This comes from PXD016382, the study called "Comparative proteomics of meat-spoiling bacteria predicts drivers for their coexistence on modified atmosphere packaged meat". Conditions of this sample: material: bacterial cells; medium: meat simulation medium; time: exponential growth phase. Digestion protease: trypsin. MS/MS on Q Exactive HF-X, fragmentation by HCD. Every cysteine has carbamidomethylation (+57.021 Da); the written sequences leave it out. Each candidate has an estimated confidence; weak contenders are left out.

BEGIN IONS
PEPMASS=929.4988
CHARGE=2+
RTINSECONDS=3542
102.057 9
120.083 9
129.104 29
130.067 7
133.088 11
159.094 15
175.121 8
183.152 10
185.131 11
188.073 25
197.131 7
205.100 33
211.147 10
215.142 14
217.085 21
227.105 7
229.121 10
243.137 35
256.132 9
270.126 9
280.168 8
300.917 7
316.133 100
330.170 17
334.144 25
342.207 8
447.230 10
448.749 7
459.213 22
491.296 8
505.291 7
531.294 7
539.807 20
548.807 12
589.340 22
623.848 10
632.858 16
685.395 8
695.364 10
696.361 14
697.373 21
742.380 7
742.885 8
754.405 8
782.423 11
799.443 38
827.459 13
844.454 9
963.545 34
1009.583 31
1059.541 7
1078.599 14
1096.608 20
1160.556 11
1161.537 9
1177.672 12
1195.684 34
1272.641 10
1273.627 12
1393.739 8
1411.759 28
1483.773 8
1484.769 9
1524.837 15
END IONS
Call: KVTLNENPLSVSEIEW [99%]
Calculated monoisotopic mass: 1856.9520 Da | Matched intensity: 67% | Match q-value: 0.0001 | Source protein: ABC transporter ATP-binding protein (RAK27_01075, A0AAW9JYH0) | Taxon: Carnobacterium maltaromaticum
Labelled peaks:
* 102.057 = imm(E)
* 159.094 = imm(W)
* 197.131 = int(TL-H2O)
* 205.100 = y1
* 211.147 = b2-NH3
* 215.142 = int(TL)
* 217.085 = int(SE)
* 243.137 = int(EI)
* 316.133 = y2-H2O
* 330.170 = int(SEI)
* 334.144 = y2
* 447.230 = y3
* 448.749 = b8++
* 459.213 = int(SEIE)
* 505.291 = b9++
* 539.807 = b10-H2O++
* 548.807 = b10++
* 589.340 = b11-H2O++
* 632.858 = b12-H2O++
* 685.395 = b6
* 697.373 = b13-H2O++
* 754.405 = b14-NH3++
* 782.423 = b7-NH3
* 799.443 = b7
* 827.459 = b15++
* 1009.583 = b9
* 1059.541 = y9
* 1078.599 = b10-H2O
* 1096.608 = b10
* 1177.672 = b11-H2O
* 1195.684 = b11
* 1393.739 = b13-H2O
* 1411.759 = b13
* 1524.837 = b14